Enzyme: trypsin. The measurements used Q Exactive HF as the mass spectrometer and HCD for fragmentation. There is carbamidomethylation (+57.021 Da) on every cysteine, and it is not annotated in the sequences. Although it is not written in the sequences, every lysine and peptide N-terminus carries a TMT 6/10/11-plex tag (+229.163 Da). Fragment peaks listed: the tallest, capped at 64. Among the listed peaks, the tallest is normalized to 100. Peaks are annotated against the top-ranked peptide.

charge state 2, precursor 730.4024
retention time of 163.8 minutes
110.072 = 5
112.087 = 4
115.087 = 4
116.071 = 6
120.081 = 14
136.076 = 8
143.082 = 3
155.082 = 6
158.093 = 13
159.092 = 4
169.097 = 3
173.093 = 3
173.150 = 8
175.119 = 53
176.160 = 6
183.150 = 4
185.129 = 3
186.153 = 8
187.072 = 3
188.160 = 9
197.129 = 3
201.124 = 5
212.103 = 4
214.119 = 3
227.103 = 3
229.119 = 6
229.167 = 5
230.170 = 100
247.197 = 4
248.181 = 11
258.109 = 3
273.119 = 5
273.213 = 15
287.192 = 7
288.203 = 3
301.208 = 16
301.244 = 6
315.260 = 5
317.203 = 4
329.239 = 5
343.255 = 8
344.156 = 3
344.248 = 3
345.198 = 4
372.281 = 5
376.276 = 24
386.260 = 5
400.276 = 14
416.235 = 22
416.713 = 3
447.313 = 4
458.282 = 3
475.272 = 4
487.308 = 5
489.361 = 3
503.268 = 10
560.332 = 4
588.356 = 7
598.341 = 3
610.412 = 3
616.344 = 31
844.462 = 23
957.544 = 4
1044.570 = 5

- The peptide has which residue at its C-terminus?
  Arginine (R).

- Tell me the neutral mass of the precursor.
  It comes to 1458.790 Da, via (m/z − 1.00728) × 2.

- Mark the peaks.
  y1 at 175.119, y10 at 1044.570, b1 at 301.208, b2 at 416.235, b3 at 503.268, b6 at 844.462, b7 at 957.544, y1-NH3 at 158.093, y2-NH3 at 273.119, y3-NH3 at 344.156, b4-H2O at 598.341, a1 at 273.213, a3 at 475.272, internal AAA at 214.119, internal AAD at 258.109, immonium R-NH3 at 112.087, intact tag at 230.170

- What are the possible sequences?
  * ADSLIDLAAADR	99%

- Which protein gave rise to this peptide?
  1-deoxy-D-xylulose-5-phosphate synthase (EMIHUDRAFT_440786, R1FR78), residues 380 to 391.